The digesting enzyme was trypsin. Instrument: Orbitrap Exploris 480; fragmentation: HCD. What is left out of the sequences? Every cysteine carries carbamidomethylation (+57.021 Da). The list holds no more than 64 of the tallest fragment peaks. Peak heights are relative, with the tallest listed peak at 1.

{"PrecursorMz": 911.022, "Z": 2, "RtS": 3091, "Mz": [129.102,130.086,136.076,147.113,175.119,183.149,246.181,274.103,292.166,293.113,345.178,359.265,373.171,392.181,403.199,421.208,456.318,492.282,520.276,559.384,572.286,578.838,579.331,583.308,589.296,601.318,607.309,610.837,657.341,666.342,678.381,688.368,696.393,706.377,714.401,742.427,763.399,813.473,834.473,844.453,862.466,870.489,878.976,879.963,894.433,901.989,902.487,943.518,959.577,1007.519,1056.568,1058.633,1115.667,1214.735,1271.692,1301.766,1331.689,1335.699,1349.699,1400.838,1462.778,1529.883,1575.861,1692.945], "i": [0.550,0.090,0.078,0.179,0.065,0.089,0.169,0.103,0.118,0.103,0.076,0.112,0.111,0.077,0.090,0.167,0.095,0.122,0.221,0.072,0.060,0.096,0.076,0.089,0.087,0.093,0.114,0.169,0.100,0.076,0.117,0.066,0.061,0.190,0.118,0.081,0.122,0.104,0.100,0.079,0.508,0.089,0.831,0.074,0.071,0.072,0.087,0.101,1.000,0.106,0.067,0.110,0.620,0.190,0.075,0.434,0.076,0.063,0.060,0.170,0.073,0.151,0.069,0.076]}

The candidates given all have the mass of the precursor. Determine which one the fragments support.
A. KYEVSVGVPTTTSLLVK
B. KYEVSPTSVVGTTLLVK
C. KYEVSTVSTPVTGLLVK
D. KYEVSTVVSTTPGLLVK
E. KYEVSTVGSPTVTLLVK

KYEVSVGVPTTTSLLVK, candidate A. Compare the matched b and y ions: 21 for A, 15 for B, 15 for C, 15 for D and 15 for E.

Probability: 99%
Matched peaks: 147.11 is y1, 246.18 is y2, 359.27 is y3, 559.38 is y5, 959.58 is y9, 1115.67 is y11, 1214.74 is y12, 1301.77 is y13, 1400.84 is y14, 1529.88 is y15, 1692.95 is y16, 292.17 is b2, 421.21 is b3, 520.28 is b4, 607.31 is b5, 706.38 is b6, 763.40 is b7, 862.47 is b8, 1349.70 is b13, 1462.78 is b14, 1575.86 is b15, 129.10 is y1-H2O, 130.09 is y1-NH3, 403.20 is b3-H2O, 589.30 is b5-H2O, 688.37 is b6-H2O, 844.45 is b8-H2O, 1331.69 is b13-H2O, 666.34 is b13-H2O 2+, 492.28 is a4, 678.38 is a6, 834.47 is a8, 293.11 is int(YE), 392.18 is int(YEV), 601.32 is int(PTTTSL), 136.08 is imm. Y